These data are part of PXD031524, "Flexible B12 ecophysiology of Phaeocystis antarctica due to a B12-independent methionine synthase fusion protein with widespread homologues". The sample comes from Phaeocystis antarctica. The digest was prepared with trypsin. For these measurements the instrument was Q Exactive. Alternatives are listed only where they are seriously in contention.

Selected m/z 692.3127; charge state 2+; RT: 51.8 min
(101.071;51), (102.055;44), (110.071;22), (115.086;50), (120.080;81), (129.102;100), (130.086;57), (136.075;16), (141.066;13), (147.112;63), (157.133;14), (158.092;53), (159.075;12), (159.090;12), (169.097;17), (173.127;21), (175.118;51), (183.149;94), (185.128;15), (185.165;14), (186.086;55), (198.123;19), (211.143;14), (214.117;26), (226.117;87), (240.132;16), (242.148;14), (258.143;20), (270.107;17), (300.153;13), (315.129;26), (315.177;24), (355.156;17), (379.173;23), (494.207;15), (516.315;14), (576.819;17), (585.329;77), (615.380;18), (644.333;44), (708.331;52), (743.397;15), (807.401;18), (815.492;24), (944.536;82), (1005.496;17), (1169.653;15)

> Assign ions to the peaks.
175.118 y1 | 379.173 y3 | 494.207 y4 | 708.331 y6 | 807.401 y7 | 186.086 b2 | 315.129 b3 | 315.177 y3-CH4SO | 644.333 y6-CH4SO | 743.397 y7-CH4SO | 1005.496 y9-CH4SO | 158.092 a2 | 102.055 immonium E | 120.080 immonium F

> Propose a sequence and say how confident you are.
NAEDFVTIDGM[+15.9949]R
Confidence: secure, 99%

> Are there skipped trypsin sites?
None.

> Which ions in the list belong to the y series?
y1, y3, y4, y6 and y7.

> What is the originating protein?
AMP-dependent synthetase/ligase domain-containing protein (PANT1444_LOCUS4087, A0A7S0E8W3), residues 532 to 543.